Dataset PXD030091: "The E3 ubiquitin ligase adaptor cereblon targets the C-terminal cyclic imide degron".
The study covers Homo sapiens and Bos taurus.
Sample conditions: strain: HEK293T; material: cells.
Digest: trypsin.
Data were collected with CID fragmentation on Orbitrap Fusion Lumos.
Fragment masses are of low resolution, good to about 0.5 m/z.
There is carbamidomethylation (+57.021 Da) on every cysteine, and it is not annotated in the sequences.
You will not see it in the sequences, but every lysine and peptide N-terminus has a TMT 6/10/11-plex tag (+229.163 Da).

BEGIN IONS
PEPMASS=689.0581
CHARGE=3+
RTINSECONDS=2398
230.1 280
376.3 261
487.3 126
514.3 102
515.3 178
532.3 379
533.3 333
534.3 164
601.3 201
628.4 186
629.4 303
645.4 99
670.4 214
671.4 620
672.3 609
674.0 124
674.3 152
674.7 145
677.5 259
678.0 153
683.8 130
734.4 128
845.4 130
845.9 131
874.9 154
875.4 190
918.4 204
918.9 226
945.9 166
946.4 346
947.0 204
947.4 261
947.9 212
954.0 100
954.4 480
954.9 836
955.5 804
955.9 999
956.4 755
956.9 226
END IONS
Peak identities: y1 (376.3), b3-H2O or y8(3+) (487.3), b5 (734.4), b11(2+) (845.9), y11(2+) (875.4)
Putative peptide: SSTTQNNNQQKK (strong)
Molecular formula: C77[13C]12H152N23[15N]3O29
Theoretical neutral mass: 2064.1532 Da
Precursor error: -0.4 ppm
Explained intensity: 7%
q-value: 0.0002
Measured neutral mass: 2064.152 Da
Order taken from the database: S2-Q5, N6-K11